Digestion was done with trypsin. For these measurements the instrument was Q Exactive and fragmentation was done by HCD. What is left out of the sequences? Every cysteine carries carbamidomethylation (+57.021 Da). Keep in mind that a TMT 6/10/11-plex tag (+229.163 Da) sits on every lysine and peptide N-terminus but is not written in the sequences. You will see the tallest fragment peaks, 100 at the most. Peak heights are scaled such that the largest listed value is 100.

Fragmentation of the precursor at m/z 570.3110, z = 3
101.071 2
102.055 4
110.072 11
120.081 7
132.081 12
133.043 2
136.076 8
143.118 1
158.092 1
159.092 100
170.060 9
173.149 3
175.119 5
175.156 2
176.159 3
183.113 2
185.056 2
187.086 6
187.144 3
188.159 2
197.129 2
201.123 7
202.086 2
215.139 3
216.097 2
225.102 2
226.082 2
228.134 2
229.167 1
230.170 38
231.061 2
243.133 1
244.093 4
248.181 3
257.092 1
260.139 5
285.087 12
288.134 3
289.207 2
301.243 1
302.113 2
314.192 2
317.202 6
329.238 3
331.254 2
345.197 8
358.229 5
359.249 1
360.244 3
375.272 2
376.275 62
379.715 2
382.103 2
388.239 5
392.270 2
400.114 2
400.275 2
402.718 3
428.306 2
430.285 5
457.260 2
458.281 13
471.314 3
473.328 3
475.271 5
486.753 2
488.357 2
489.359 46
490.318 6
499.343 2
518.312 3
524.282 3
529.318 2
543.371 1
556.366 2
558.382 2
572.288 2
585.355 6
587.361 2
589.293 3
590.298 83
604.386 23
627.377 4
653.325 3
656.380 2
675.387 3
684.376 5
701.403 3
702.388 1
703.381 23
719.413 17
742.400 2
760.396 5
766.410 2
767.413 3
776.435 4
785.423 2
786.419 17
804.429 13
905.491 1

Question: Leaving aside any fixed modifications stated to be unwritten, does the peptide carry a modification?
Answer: Yes. Modification(s): deamidation on N9.

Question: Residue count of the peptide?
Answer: Residue count: 11.

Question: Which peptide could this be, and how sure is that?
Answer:
1. SASDLTWDN[+0.9840]LK: 99%

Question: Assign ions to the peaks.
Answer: 159.092: imm. W, 187.144: internal LT-28, 197.129: internal LT-18, 215.139: internal LT, 230.170: tag ion, 231.061: internal DN[+0.9840], 260.139: internal TW-28, 288.134: internal TW, 289.207: a1, 302.113: internal WD, 317.202: b1, 359.249: y1-17, 360.244: a2, 376.275: y1, 388.239: b2, 457.260: b3-18, 475.271: b3, 489.359: y2, 572.288: b4-18, 587.361: y3-17, 590.298: b4, 604.386: y3, 675.387: a5, 701.403: y4-18, 702.388: y4-17, 703.381: b5, 719.413: y4, 776.435: a6, 786.419: b6-18, 804.429: b6, 905.491: y5

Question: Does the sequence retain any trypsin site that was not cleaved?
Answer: No.

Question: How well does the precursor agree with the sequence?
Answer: Calculation gives m/z 570.3101, hence an error of +1.6 ppm.